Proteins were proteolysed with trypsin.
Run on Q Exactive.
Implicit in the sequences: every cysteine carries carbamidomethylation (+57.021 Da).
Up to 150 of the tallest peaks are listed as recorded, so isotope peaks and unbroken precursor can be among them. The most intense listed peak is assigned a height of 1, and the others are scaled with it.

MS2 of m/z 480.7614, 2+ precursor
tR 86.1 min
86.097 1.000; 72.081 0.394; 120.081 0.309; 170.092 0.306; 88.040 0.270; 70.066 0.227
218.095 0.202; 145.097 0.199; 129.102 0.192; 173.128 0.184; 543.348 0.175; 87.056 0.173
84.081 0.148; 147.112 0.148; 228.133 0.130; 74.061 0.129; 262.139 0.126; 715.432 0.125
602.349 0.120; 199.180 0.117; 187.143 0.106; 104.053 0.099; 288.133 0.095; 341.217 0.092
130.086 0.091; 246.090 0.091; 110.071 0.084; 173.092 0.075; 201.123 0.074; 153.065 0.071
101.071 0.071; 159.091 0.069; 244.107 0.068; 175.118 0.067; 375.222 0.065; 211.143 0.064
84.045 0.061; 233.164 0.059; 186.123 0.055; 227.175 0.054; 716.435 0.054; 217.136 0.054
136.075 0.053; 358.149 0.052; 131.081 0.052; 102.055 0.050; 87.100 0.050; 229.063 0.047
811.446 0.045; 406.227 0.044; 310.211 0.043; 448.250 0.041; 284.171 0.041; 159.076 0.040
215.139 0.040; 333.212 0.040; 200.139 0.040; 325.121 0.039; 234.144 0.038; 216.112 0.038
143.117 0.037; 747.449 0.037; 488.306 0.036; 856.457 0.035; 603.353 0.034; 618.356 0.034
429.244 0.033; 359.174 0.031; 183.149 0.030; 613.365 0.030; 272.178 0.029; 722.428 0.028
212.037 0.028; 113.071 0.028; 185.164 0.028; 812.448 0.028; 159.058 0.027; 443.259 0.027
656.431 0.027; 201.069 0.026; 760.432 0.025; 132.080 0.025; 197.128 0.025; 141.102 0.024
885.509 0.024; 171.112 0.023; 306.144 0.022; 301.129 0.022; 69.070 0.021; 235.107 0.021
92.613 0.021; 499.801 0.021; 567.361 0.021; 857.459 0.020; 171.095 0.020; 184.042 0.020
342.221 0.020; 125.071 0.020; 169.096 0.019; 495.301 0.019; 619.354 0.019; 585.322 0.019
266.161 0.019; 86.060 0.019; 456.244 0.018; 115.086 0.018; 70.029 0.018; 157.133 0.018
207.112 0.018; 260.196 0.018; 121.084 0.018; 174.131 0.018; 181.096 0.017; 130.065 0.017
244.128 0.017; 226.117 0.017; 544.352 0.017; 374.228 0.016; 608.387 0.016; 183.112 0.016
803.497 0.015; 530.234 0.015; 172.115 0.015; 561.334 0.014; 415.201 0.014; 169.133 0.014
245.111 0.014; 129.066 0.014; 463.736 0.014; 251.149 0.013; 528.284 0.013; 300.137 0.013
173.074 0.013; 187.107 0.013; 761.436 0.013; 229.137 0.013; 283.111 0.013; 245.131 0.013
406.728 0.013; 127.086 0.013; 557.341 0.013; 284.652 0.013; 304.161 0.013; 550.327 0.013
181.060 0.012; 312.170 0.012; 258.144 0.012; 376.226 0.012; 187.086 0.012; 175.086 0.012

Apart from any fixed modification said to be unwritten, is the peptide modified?
Modifications to report: none.

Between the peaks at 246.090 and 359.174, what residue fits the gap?
The residue mass of leucine or isoleucine (L/I) is 113.084, which matches the gap of 113.084.

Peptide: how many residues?
Peptide length = 8 residues.

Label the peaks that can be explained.
147.112 → y1+
262.139 → y2+
375.222 → y3+
488.306 → y4+
602.349 → y5+
715.432 → y6+
246.090 → b2+
359.174 → b3+
129.102 → y1-H2O+
130.086 → y1-NH3+
244.128 → y2-H2O+
585.322 → y5-NH3+
229.063 → b2-NH3+
87.056 → a1+
218.095 → a2+
341.217 → internal INL
456.244 → internal NLLD
84.081 → immonium K-NH3
86.097 → immonium L/I
88.040 → immonium D
104.053 → immonium M
87.100 → immonium L/I iso1
342.221 → internal INL iso1
376.226 → y3+ iso1
603.353 → y5+ iso1
716.435 → y6+ iso1

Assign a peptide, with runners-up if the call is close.
NMINLLDK (0.99)